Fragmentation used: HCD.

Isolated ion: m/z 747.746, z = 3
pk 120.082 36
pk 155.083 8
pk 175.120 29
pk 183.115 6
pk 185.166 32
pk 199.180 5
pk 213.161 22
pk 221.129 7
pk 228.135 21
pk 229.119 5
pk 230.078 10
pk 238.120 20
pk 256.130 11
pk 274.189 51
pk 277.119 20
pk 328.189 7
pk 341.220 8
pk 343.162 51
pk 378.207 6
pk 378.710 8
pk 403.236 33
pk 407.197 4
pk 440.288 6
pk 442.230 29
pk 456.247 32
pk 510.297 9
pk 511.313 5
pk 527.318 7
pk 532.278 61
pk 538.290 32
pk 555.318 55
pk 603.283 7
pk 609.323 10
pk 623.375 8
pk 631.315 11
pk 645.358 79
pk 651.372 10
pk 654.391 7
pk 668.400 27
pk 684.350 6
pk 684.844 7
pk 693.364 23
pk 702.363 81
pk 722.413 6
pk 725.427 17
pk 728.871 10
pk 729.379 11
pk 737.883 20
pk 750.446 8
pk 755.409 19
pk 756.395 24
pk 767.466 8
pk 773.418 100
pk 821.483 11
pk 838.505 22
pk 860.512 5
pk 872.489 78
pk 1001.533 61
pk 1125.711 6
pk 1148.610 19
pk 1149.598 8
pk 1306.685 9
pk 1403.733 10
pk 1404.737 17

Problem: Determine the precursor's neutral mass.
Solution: Mass (neutral) 2240.216 Da, computed as (m/z − 1.00728) × 3.

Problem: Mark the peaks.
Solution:
175.12	y1
274.19	y2
403.24	y3
532.28	y4
645.36	y5
773.42	y6
872.49	y7
1001.53	y8
1148.61	y9
1306.69	y11
1403.73	y12
702.36	y12++
737.88	y13++
213.16	b2
328.19	b3
442.23	b4
555.32	b5
668.40	b6
767.47	b7
838.51	b8
755.41	y6-H2O
756.40	y6-NH3
378.21	y6-H2O++
693.36	y12-H2O++
728.87	y13-H2O++
729.38	y13-NH3++
538.29	b5-NH3
651.37	b6-NH3
750.45	b7-NH3
821.48	b8-NH3
185.17	a2
527.32	a5
155.08	int PG
228.14	int NL
229.12	int ID
230.08	int DN
238.12	int PGT-H2O
256.13	int PGT
277.12	int FE
341.22	int NLI
343.16	int IDN
440.29	int NLIV
456.25	int IDNL
631.32	int PGTFEV
120.08	imm(F)

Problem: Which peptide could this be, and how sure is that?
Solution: VIDNLIVAPGTFEVQIEEVR
Confidence: near certain
Runners-up: none